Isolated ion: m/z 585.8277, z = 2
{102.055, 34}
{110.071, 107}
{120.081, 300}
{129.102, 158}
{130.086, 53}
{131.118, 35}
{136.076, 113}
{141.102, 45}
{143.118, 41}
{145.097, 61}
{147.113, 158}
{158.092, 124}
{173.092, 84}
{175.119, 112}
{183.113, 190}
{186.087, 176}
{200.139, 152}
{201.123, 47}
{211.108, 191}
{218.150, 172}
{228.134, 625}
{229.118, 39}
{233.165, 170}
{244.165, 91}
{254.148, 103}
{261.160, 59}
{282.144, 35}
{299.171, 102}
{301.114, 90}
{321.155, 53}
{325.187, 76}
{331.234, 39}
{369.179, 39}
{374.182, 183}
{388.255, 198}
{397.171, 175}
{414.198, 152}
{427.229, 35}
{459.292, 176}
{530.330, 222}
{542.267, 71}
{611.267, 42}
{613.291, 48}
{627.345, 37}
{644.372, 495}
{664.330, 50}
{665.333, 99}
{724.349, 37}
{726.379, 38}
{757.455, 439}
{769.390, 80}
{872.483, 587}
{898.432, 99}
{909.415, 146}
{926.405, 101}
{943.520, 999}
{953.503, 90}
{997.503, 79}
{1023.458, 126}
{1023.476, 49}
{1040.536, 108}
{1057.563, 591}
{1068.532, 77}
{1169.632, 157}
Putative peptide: INADLNAAGIAK
Conf.: firm
Mods: none
Precursor error: +0.4 ppm
Intensity explained: 67%
Bond coverage: 11 of 11
Residues whose order the peaks leave open: none
Interpreted peaks: y1-H2O = 129.102 | y1-NH3 = 130.086 | y1 = 147.113 | internal NA-CO = 158.092 | internal NA = 186.087 | a2 = 200.139 | y2-NH3 = 201.123 | b2-NH3 = 211.108 | y2 = 218.150 | b2 = 228.134 | internal DL = 229.118 | b3-NH3 = 282.144 | b3 = 299.171 | internal NAD = 301.114 | y3 = 331.234 | y4 = 388.255 | b4-NH3 = 397.171 | b4 = 414.198 | y5 = 459.292 | y6 = 530.330 | y7-NH3 = 627.345 | y7 = 644.372 | y8 = 757.455 | y9 = 872.483 | y10 = 943.520 | b10 = 953.503 | y11-NH3 = 1040.536 | y11 = 1057.563

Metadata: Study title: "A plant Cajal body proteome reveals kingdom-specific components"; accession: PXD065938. The analysed material came from Nicotiana benthamiana. Recorded for this sample: material: leaf nuclear fractions and isolated Cajal bodies; extract: fluorescence-activated sorted nuclei and particles, crosslink reversed; method: label-free, Orbitrap Exploris 480, top20 HCD; pooled peak list. Protein cleavage by trypsin. Peaks come from MaxQuant's processed lists, in which most multiply charged fragments are given as 1+.